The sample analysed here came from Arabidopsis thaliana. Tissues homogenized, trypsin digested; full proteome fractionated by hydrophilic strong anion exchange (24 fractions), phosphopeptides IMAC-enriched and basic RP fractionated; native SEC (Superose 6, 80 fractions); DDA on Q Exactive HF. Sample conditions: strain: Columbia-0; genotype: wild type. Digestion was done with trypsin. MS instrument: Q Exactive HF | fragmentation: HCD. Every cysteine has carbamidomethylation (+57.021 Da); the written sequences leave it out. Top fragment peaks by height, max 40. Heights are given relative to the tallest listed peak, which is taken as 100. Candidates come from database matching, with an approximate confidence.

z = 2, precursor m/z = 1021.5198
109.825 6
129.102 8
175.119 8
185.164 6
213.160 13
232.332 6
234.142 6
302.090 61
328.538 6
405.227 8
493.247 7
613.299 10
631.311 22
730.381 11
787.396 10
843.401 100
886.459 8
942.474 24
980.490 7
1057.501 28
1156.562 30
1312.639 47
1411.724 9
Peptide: VIMASEVGVVDVPPEDVMR
Conf.: 99%
Formula: C88H148N22O29S2 | Calculated mass: 2041.0224 Da | Precursor error: +1.3 ppm | Explained intensity: 76% | Backbone bonds with an ion: 10 of 18 | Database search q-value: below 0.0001 | Order not shown by the fragments: V1-I2, M3-E6, P13-D16, V17-M18
Explained peaks:
  175.12 y1
  185.16 a2
  213.16 b2
  405.23 y3
  613.30 b6-H2O
  631.31 b6
  730.38 b7
  787.40 b8
  843.40 y7
  886.46 b9
  942.47 y8
  1057.50 y9
  1156.56 y10
  1312.64 y12
  1411.72 y13